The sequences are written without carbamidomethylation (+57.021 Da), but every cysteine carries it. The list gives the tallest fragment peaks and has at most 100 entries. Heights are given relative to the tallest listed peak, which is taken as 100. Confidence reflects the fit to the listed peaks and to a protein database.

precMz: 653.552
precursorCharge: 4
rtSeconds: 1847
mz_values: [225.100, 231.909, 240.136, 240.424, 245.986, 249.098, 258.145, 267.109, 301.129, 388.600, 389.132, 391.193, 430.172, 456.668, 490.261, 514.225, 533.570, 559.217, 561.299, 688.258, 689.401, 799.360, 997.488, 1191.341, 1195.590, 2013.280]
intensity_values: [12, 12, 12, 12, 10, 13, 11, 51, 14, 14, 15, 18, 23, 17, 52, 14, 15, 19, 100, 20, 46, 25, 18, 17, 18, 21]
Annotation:
y3 391.19
y4 490.26
y5 561.30
y6 689.40
y13^2 799.36
b2 267.11
b3 430.17
b4 559.22
b5 688.26
b2-H2O 249.10
internal AVS-H2O 240.14
internal AVS 258.15
internal HY 301.13
Candidate: [+42.0106]-SHYEEVKVHGYDEFCKAVSER
Assignment confidence: 90%
Modified residues: acetylation on the N-terminus; Calculated mass: 2610.1809 Da; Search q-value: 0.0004; From protein: Thioredoxin domain-containing protein 17 (TXD17, B5XA92); Location: 2-22

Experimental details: Organism: Salmo salar. Conditions of this sample: material: skin mucus; time: 7 weeks of feeding. Cleaved with trypsin. Acquired on Q Exactive with HCD.